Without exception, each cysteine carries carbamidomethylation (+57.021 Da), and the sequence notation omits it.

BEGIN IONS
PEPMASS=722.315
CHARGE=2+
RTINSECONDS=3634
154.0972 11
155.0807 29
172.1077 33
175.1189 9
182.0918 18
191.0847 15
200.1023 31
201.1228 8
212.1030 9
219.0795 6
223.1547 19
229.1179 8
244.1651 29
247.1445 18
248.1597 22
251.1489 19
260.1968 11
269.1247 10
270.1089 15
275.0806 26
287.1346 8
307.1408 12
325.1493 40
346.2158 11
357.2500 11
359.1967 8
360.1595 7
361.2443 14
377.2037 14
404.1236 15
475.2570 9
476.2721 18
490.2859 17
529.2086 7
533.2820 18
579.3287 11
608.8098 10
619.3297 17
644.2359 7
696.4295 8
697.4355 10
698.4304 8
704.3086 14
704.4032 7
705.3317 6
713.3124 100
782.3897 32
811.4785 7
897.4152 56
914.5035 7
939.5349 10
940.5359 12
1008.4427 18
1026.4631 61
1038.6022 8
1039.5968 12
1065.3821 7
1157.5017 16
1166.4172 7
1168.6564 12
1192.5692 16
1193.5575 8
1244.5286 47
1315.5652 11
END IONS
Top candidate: QASMEDYEETIK
How sure: 0.99
Runners-up: n/a
Formula: C60H94N14O25S
Theoretical neutral mass: 1442.6235 Da
Bond coverage: 10 of 11
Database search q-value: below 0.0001
Neutral mass: 1442.615 Da
Order not fixed by the main ion series: I11-K12
What each peak is: 172.11 a2; 182.09 b2-18; 191.08 internal SM-28; 200.10 b2; 219.08 internal SM; 260.20 y2; 269.12 b3-18; 270.11 b3-17; 287.13 b3; 361.24 y3; 490.29 y4; 529.21 b5-18; 619.33 y5; 644.24 b6-18; 713.31 precursor-18^2; 782.39 y6; 897.42 y7; 1008.44 y8-18; 1026.46 y8; 1065.38 b9-18; 1157.50 y9; 1166.42 b10-18; 1244.53 y10; 1315.57 y11

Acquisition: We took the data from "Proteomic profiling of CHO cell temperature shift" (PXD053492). The sample was taken from Cricetulus griseus. Recorded for this sample: strain: CHO-K1 (monoclonal antibody producing); material: cells; medium: SFM-II; treatment: temperature shift to 31 °C. Proteins were proteolysed with trypsin. Precursors were fragmented using HCD; instrument: Orbitrap Eclipse.